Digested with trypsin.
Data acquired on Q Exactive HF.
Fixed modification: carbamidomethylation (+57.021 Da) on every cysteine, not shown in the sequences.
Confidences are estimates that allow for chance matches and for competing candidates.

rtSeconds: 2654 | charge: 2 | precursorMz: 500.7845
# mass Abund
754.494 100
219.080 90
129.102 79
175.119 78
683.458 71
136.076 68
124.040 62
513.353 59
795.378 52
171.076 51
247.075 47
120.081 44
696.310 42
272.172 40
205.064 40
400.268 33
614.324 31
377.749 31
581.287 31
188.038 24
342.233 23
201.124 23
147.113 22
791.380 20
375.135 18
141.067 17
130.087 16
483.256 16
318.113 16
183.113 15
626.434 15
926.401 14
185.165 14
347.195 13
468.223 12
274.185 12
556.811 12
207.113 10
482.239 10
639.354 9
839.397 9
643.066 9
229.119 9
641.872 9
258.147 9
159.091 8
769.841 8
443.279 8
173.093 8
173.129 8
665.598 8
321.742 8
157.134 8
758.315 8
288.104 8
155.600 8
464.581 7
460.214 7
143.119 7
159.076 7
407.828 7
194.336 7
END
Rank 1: DMAGLLKPR, probability 99%
Modified residues: none | Molecular formula: C43H77N13O12S | Calculated monoisotopic mass: 999.5535 Da | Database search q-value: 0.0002 | Order taken from the database: D1-M2
What each peak is: 175.12 -> y1, 219.08 -> a2, 247.08 -> b2, 272.17 -> y2, 318.11 -> b3, 342.23 -> y6^2+, 375.14 -> b4, 377.75 -> y7^2+, 400.27 -> y3, 513.35 -> y4, 626.43 -> y5, 683.46 -> y6, 754.49 -> y7